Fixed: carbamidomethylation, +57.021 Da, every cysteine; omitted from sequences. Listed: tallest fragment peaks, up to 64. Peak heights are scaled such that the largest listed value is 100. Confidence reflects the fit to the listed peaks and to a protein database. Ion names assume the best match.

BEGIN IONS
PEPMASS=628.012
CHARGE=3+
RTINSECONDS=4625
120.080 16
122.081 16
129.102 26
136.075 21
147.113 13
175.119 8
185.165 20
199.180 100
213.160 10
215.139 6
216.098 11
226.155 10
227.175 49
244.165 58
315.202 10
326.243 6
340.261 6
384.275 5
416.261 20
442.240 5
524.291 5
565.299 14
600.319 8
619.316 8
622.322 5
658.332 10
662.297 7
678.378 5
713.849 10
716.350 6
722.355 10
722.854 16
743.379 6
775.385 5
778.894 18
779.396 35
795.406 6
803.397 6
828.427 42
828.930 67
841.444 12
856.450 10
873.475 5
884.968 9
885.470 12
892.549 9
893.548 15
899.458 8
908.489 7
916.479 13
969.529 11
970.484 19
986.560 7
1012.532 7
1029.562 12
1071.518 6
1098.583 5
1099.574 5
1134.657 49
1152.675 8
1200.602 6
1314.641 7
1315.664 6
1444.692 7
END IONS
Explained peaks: y1 +K (147.113), y2 +P (244.165), y3 +A (315.202), y5 +SY (565.299), y6 +I (678.378), y7 +Y (841.444), y8 +E (970.484), y9 +K (1098.583), y10(2+) +T (600.319), y11 +D (1314.641), y12(2+) +E (722.355), y13(2+) +L (778.894), y14(2+) +V (828.427), y15(2+) +I (884.968), b2 +II (227.175), b3 +V (326.243), y1-18 (129.102), y2-18 (226.155), y12-17(2+) (713.849), a2 (199.180), int IV-28 (185.165), int IV (213.160), immonium Y (136.075), y12(2+) 13C (722.854), y14(2+) 13C (828.930), y15(2+) 13C (885.470)
Match: IIVLEDTKEYISYAPK
Conf.: 99%
Modifications: none; Molecular formula: C88H140N18O27; Calculated mass: 1881.0135 Da; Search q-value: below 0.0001; From protein: Peptide deformylase (KIW84_077053, A0A9D4VZQ5); Protein positions: 130-145; Order not shown by the fragments: S12-Y13

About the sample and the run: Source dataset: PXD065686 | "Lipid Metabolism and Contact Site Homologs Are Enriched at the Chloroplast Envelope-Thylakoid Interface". The sample material stems from Lathyrus oleraceus. enzyme=trypsin. Run on Orbitrap Eclipse.